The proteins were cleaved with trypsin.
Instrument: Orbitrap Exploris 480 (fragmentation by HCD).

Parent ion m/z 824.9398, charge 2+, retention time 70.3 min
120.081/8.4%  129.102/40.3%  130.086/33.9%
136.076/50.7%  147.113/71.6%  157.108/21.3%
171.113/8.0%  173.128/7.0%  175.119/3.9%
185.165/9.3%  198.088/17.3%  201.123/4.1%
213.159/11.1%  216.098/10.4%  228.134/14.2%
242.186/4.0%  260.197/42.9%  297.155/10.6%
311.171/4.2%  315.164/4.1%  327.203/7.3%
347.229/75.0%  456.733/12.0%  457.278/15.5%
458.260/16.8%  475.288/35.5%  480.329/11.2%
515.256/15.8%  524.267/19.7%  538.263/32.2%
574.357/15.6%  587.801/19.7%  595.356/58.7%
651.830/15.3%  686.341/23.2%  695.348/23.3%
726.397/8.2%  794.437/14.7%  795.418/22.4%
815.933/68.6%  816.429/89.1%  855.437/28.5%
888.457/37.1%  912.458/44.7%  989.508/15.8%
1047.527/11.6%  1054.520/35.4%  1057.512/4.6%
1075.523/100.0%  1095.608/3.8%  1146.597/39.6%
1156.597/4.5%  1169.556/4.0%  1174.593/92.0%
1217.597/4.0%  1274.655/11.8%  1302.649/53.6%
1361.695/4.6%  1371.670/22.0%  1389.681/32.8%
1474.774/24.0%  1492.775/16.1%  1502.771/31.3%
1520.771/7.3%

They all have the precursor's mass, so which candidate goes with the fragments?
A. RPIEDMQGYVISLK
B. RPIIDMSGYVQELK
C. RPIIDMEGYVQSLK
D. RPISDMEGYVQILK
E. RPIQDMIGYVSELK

C

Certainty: 0.99
Fragment assignments: 129.102 -> y1-H2O, 130.086 -> y1-NH3, 136.076 -> immonium Y, 147.113 -> y1, 173.128 -> int. SL-CO, 198.088 -> int. QS-H2O, 201.123 -> int. SL, 216.098 -> int. QS, 228.134 -> int. VQ, 242.186 -> y2-H2O, 260.197 -> y2, 297.155 -> int. VQS-H2O, 315.164 -> int. VQS, 347.229 -> y3, 456.733 -> b8++, 457.278 -> y4-H2O, 458.260 -> y4-NH3, 475.288 -> y4, 480.329 -> b4, 538.263 -> b9++, 574.357 -> y5, 587.801 -> b10++, 595.356 -> b5, 651.830 -> b11++, 686.341 -> b12-H2O++, 695.348 -> b12++, 726.397 -> b6, 794.437 -> y7, 815.933 -> precursor-H2O++, 816.429 -> precursor-NH3++, 855.437 -> b7, 912.458 -> b8, 1047.527 -> a9, 1054.520 -> y9, 1057.512 -> b9-H2O, 1075.523 -> b9, 1146.597 -> a10, 1169.556 -> y10, 1174.593 -> b10, 1274.655 -> a11, 1302.649 -> b11, 1361.695 -> a12, 1371.670 -> b12-H2O, 1389.681 -> b12, 1474.774 -> y13-H2O, 1492.775 -> y13, 1502.771 -> b13